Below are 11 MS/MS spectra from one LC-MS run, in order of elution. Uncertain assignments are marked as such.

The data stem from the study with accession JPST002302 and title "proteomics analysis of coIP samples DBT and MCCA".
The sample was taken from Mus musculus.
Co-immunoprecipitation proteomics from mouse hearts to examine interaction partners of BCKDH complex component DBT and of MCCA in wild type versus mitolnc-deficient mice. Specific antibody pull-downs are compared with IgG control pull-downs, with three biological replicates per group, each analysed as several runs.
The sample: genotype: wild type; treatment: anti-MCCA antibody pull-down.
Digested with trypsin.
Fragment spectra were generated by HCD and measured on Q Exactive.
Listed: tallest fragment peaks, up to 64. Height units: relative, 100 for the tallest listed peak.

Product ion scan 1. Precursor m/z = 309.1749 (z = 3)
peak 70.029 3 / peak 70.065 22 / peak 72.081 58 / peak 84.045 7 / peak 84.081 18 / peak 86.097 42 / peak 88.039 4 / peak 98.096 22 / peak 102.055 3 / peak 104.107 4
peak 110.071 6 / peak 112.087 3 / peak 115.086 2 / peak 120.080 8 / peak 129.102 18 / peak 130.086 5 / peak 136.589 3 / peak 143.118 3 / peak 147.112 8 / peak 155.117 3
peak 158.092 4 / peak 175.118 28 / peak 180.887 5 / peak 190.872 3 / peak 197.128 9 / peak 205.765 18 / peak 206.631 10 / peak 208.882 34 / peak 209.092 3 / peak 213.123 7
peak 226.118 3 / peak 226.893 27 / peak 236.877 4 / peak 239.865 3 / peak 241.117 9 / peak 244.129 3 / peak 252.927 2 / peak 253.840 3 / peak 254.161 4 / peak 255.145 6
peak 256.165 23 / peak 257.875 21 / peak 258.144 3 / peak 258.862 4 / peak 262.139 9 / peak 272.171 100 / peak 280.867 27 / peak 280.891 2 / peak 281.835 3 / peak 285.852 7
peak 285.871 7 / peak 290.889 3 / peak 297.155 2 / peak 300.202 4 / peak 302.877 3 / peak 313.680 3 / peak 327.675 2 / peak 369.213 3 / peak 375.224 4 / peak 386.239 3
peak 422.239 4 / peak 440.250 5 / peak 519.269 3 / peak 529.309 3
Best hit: unassigned

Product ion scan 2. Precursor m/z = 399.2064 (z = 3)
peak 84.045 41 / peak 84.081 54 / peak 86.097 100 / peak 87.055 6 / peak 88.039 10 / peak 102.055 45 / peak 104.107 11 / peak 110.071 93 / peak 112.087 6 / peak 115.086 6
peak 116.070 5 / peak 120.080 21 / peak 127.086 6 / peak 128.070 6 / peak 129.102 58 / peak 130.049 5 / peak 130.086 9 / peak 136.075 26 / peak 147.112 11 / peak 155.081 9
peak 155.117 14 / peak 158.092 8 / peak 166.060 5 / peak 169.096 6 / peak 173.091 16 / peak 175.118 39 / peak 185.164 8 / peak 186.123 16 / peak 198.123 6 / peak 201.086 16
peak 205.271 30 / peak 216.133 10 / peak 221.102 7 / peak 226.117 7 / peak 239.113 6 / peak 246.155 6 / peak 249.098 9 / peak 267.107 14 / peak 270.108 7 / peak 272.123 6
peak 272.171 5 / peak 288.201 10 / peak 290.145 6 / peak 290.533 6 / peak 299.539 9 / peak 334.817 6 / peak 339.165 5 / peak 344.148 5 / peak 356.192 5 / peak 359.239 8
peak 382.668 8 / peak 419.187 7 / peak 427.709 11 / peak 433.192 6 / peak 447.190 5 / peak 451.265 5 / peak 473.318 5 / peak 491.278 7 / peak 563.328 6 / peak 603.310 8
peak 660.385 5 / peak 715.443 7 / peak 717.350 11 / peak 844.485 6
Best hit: VIQ[Deamidated]HNALEDR (likely, 75%); or something unlisted (unlikely, 25%)
Identified fragments: 175.118 -> y1; 290.145 -> y2; 419.187 -> y3; 603.310 -> y5; 717.350 -> y6; 427.709 -> y7++; 158.092 -> y1-NH3; 185.164 -> a2; 84.045 -> imm E-H2O; 86.097 -> imm L/I; 87.055 -> imm N; 88.039 -> imm D; 102.055 -> imm E; 110.071 -> imm H; 112.087 -> imm R-NH3

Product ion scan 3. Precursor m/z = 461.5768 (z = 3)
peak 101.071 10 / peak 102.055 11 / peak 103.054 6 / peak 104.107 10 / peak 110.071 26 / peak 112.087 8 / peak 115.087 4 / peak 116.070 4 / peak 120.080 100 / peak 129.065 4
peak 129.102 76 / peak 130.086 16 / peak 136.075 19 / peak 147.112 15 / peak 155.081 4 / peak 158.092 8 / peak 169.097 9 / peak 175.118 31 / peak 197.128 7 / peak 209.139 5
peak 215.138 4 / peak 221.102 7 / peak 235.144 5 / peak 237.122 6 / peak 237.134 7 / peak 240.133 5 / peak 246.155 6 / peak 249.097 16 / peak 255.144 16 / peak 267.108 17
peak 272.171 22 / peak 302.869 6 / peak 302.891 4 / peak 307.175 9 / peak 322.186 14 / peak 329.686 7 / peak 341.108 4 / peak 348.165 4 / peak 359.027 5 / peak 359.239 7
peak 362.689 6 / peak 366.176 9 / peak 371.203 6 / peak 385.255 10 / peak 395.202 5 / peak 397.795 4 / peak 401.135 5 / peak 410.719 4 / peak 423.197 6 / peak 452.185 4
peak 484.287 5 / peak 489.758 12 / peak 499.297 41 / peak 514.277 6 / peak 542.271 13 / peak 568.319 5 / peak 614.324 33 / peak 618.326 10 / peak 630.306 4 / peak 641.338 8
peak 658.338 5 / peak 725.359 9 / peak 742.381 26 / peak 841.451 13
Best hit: FKEHVQN[Deamidated]NLPR (probable, 95%)
Identified fragments: 175.118 -> y1; 272.171 -> y2; 385.255 -> y3; 499.297 -> y4; 614.324 -> y5; 742.381 -> y6; 841.451 -> y7; 489.758 -> y8++; 618.326 -> y10++; 542.271 -> b4; 641.338 -> b5; 158.092 -> y1-NH3; 255.144 -> y2-NH3; 725.359 -> y6-NH3; 514.277 -> a4; 209.139 -> int(HV-CO); 237.134 -> int(HV); 249.097 -> int(EH-H2O); 267.108 -> int(EH); 348.165 -> int(EHV-H2O); 366.176 -> int(EHV); 395.202 -> int(KEH); 101.071 -> imm Q; 102.055 -> imm E; 110.071 -> imm H; 112.087 -> imm R-NH3; 120.080 -> imm F

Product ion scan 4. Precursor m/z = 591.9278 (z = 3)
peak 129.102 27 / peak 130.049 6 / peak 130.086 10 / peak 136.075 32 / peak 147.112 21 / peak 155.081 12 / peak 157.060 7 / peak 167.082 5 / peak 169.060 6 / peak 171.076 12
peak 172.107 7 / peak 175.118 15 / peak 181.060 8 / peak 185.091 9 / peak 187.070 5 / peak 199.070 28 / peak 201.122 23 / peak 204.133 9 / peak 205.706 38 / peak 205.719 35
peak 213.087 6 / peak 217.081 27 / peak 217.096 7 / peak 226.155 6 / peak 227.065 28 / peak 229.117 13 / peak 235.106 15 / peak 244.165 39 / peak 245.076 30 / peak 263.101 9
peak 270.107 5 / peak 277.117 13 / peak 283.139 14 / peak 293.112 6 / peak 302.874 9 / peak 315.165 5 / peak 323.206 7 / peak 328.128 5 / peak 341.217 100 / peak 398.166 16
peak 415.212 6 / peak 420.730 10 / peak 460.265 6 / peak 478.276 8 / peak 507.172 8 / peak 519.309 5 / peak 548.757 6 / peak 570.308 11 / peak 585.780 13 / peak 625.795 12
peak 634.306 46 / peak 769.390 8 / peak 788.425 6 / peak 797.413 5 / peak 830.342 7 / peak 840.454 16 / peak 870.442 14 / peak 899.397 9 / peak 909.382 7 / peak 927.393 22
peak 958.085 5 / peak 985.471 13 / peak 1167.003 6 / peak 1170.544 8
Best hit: [Acetyl]-SDFDPGQDTYQHPPK (probable, 90%)
Identified fragments: 147.112 -> y1; 244.165 -> y2; 341.217 -> y3; 478.276 -> y4; 769.390 -> y6; 870.442 -> y7; 985.471 -> y8; 1170.544 -> y10; 585.780 -> y10++; 634.306 -> y11++; 130.049 -> b1; 245.076 -> b2; 507.172 -> b4; 129.102 -> y1-H2O; 130.086 -> y1-NH3; 226.155 -> y2-H2O; 323.206 -> y3-H2O; 460.265 -> y4-H2O; 548.757 -> y9-NH3++; 625.795 -> y11-NH3++; 227.065 -> b2-H2O; 217.081 -> a2; 155.081 -> int(PG); 185.091 -> int(DP-CO); 213.087 -> int(DP); 235.106 -> int(DF-CO); 263.101 -> int(DF); 270.107 -> int(DPG); 283.139 -> int(PGQ); 398.166 -> int(DPGQ); 136.075 -> imm Y

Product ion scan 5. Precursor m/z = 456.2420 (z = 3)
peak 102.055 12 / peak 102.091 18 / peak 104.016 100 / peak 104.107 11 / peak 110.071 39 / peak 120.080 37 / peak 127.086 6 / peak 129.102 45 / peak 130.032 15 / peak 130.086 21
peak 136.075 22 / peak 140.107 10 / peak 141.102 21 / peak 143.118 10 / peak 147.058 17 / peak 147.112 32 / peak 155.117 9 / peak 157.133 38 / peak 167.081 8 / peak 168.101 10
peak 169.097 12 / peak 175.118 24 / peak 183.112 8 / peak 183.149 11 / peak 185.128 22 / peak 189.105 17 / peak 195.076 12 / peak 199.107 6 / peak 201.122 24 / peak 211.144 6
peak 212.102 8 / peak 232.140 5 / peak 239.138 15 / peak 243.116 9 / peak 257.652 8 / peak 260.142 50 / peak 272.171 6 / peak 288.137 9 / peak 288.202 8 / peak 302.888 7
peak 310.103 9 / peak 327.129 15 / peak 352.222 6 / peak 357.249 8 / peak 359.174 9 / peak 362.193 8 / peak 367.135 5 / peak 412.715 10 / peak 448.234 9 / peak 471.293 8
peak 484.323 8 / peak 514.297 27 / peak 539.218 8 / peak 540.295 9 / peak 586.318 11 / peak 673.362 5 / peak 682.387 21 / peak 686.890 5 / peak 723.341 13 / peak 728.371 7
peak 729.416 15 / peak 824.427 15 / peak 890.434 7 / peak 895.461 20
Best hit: C[Propionamide]LALATHDNPLK (likely, 70%); or something unlisted (unlikely, 30%)
Identified fragments: 147.112 -> y1; 357.249 -> y3; 471.293 -> y4; 586.318 -> y5; 362.193 -> y6++; 824.427 -> y7; 412.715 -> y7++; 895.461 -> y8; 448.234 -> y8++; 540.295 -> y10++; 288.137 -> b2; 359.174 -> b3; 129.102 -> y1-H2O; 130.086 -> y1-NH3; 147.058 -> a1; 260.142 -> a2; 327.129 -> int(DNP); 367.135 -> int(HDN); 110.071 -> imm H

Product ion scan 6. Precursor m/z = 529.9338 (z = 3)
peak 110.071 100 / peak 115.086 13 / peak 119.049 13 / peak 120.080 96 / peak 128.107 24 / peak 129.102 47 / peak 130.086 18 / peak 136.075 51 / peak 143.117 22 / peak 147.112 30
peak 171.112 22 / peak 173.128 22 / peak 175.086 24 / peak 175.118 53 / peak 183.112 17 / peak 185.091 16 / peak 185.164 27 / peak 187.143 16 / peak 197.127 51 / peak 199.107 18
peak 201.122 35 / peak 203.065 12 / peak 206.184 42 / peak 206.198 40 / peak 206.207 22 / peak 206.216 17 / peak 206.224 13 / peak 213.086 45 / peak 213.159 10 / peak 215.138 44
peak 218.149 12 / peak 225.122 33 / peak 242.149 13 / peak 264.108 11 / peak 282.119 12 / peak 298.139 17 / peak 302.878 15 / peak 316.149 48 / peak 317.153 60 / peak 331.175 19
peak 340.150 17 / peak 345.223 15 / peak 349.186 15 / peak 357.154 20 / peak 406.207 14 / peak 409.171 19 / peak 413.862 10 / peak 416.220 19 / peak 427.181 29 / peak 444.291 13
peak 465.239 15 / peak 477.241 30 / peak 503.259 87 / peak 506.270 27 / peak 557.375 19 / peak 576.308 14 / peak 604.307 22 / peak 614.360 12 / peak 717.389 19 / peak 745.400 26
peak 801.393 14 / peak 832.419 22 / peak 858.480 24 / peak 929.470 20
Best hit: ELDSITPDITPGW[Oxidation]K (probable, 90%)
Identified fragments: 147.112 -> y1; 349.186 -> y2; 406.207 -> y3; 503.259 -> y4; 604.307 -> y5; 717.389 -> y6; 832.419 -> y7; 929.470 -> y8; 465.239 -> y8++; 129.102 -> y1-H2O; 130.086 -> y1-NH3; 331.175 -> y2-H2O; 225.122 -> b2-H2O; 340.150 -> b3-H2O; 427.181 -> b4-H2O; 215.138 -> a2; 298.139 -> int(LDS-H2O); 316.149 -> int(LDS); 357.154 -> int(PGW[Oxidation])

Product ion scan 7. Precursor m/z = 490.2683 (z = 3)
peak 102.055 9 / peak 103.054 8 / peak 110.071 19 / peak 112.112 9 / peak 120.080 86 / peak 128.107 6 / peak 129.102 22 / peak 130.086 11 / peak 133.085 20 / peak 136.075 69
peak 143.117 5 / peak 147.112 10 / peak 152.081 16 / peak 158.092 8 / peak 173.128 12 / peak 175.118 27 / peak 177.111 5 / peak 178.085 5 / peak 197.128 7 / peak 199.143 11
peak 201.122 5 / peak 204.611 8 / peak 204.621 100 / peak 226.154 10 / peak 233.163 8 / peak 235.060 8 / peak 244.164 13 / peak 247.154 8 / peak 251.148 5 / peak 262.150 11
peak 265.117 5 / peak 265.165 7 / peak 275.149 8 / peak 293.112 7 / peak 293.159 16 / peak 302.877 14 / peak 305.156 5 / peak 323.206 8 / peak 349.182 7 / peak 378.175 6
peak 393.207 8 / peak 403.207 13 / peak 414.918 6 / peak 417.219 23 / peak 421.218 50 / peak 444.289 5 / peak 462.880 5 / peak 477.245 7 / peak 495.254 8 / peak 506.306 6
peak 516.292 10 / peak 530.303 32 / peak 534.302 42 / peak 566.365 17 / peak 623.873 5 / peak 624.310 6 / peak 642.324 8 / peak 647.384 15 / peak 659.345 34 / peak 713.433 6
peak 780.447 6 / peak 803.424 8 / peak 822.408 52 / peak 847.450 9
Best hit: [Acetyl]-HLQIIYEINQR (probable, 85%); or something unlisted (unlikely, 15%)
Identified fragments: 175.118 -> y1; 417.219 -> y3; 530.303 -> y4; 659.345 -> y5; 822.408 -> y6; 293.159 -> b2; 421.218 -> b3; 534.302 -> b4; 647.384 -> b5; 158.092 -> y1-NH3; 642.324 -> y5-NH3; 275.149 -> b2-H2O; 403.207 -> b3-H2O; 516.292 -> b4-H2O; 152.081 -> a1; 265.165 -> a2; 506.306 -> a4; 265.117 -> int(YE-CO); 293.112 -> int(YE); 102.055 -> imm E; 110.071 -> imm H; 136.075 -> imm Y

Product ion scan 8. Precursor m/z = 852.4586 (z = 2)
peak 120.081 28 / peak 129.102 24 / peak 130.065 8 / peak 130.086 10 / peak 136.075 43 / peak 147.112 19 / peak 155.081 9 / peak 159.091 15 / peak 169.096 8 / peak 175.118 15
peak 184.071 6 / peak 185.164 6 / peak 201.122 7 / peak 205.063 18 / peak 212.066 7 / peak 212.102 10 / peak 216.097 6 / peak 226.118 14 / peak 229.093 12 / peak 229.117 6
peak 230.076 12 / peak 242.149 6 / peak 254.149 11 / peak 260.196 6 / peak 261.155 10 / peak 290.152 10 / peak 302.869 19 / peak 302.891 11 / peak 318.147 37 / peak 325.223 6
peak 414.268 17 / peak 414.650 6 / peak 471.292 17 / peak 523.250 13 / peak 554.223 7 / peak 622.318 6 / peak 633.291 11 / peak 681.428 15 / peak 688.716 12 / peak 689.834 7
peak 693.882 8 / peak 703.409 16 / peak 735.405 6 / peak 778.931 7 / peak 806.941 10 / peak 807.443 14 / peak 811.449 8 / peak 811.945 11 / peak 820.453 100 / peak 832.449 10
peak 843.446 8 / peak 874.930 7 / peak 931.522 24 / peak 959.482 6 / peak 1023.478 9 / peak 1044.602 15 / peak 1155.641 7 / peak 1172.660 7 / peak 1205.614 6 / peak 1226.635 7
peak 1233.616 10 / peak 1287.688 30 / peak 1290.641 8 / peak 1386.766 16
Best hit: M[Oxidation]GLVDQLVEPLGPGIK with a sodium ion in place of a proton (+21.982 Da); the site is not settled (probable, 90%)
Identified fragments: 147.112 -> y1; 260.196 -> y2; 414.268 -> y4; 471.292 -> y5; 681.428 -> y7; 832.449 -> y8; 931.522 -> y9; 1044.602 -> y10; 1172.660 -> y11; 1287.688 -> y12; 1386.766 -> y13; 693.882 -> y13++; 778.931 -> y15++; 205.063 -> b2; 318.147 -> b3; 1023.478 -> b9; 1233.616 -> b11; 1290.641 -> b12; 129.102 -> y1-H2O; 130.086 -> y1-NH3; 1155.641 -> y11-NH3; 254.149 -> b3-CH4SO; 959.482 -> b9-CH4SO; 1226.635 -> b12-CH4SO; 290.152 -> a3; 1205.614 -> a11; 820.453 -> precursor-CH4SO++; 843.446 -> precursor-H2O++; 212.102 -> int(GPG)

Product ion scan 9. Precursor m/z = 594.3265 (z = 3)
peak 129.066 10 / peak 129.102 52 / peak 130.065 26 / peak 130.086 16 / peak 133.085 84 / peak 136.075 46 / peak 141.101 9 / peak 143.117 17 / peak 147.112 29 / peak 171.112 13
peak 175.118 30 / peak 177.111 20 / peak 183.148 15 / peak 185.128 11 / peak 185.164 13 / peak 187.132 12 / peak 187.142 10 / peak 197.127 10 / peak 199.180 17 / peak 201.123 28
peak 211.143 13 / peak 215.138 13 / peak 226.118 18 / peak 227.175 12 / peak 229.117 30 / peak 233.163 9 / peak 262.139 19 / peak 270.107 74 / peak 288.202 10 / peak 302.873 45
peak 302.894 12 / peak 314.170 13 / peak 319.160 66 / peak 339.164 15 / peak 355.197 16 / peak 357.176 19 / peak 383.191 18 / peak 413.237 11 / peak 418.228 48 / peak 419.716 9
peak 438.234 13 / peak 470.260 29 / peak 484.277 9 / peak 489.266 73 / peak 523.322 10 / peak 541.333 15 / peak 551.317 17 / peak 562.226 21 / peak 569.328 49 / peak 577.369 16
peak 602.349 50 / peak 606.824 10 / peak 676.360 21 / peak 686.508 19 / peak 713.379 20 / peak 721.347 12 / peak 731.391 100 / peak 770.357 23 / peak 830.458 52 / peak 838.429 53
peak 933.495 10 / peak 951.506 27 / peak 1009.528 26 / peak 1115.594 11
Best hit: [Acetyl]-AKDIVPGDIVEIAVGDK (likely, 75%); or something unlisted (unlikely, 25%)
Identified fragments: 147.112 -> y1; 262.139 -> y2; 319.160 -> y3; 418.228 -> y4; 489.266 -> y5; 602.349 -> y6; 731.391 -> y7; 830.458 -> y8; 1115.594 -> y11; 606.824 -> y12++; 357.176 -> b3; 470.260 -> b4; 569.328 -> b5; 838.429 -> b8; 419.716 -> b8++; 951.506 -> b9; 129.102 -> y1-H2O; 130.086 -> y1-NH3; 713.379 -> y7-H2O; 339.164 -> b3-H2O; 551.317 -> b5-H2O; 933.495 -> b9-H2O; 541.333 -> a5; 143.117 -> int(AV-CO); 171.112 -> int(AV); 185.128 -> int(IA); 197.127 -> int(VP); 201.123 -> int(DI-CO); 229.117 -> int(DI); 270.107 -> int(PGD); 314.170 -> int(EIA); 383.191 -> int(PGDI); 413.237 -> int(VEIA)

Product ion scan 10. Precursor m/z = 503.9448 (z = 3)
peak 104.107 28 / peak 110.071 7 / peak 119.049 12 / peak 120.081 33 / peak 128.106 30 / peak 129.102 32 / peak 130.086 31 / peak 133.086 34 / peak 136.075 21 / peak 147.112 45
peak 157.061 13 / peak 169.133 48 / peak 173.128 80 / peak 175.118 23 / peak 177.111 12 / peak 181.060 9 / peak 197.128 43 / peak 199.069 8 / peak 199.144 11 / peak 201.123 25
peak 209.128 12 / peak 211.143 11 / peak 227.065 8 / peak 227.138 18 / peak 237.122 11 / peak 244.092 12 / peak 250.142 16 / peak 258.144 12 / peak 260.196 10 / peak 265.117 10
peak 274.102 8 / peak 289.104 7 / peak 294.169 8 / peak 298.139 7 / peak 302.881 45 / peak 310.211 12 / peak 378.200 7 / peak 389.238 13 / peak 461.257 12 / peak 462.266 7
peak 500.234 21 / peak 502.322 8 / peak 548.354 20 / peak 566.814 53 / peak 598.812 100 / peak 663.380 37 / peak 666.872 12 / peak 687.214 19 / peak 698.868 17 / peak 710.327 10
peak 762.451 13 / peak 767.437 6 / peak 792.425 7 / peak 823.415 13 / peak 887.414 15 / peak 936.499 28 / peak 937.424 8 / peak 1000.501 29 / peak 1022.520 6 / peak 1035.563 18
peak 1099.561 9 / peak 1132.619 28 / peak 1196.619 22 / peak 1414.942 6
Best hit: ISLPVILM[Oxidation]DETLK with a sodium ion in place of a proton (+21.982 Da); the site is not settled (probable, 90%)
Identified fragments: 147.112 -> y1; 260.196 -> y2; 887.414 -> y7; 1000.501 -> y8; 1099.561 -> y9; 1196.619 -> y10; 598.812 -> y10++; 698.868 -> y12++; 201.123 -> b2; 129.102 -> y1-H2O; 130.086 -> y1-NH3; 710.327 -> y6-CH4SO; 823.415 -> y7-CH4SO; 936.499 -> y8-CH4SO; 1035.563 -> y9-CH4SO; 1132.619 -> y10-CH4SO; 566.814 -> y10-CH4SO++; 666.872 -> y12-CH4SO++; 173.128 -> a2; 310.211 -> int(LPV)

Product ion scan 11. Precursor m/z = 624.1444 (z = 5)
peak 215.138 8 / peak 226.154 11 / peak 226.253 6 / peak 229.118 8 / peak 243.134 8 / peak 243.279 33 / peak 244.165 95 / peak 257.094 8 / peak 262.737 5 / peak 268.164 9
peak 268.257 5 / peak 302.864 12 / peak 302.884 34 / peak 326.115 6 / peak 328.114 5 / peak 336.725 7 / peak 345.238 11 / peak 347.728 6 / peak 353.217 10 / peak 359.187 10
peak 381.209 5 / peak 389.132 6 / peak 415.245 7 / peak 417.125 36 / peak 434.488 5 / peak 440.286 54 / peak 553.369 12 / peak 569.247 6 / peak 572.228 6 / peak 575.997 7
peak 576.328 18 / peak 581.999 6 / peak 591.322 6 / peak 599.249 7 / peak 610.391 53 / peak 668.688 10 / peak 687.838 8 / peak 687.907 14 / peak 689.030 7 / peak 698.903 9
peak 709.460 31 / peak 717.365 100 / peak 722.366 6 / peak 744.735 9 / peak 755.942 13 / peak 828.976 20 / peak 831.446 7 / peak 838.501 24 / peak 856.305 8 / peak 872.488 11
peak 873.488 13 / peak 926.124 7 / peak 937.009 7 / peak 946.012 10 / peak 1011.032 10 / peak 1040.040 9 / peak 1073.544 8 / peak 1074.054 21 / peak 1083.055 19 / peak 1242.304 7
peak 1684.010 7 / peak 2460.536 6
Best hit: KSKFILLDNTVHLFSM[Oxidation]EGSIEVGIPVPK isolated at M+2 (probable, 90%)
Identified fragments: 244.165 -> y2; 440.286 -> y4; 553.369 -> y5; 610.391 -> y6; 709.460 -> y7; 838.501 -> y8; 698.903 -> b12++; 828.976 -> b14++; 872.488 -> b15++; 581.999 -> b15+++; 946.012 -> b16++; 226.154 -> y2-H2O; 937.009 -> b16-H2O++; 1073.544 -> b19-H2O++; 268.164 -> int(GIP); 1074.054 -> b19-H2O++ 13C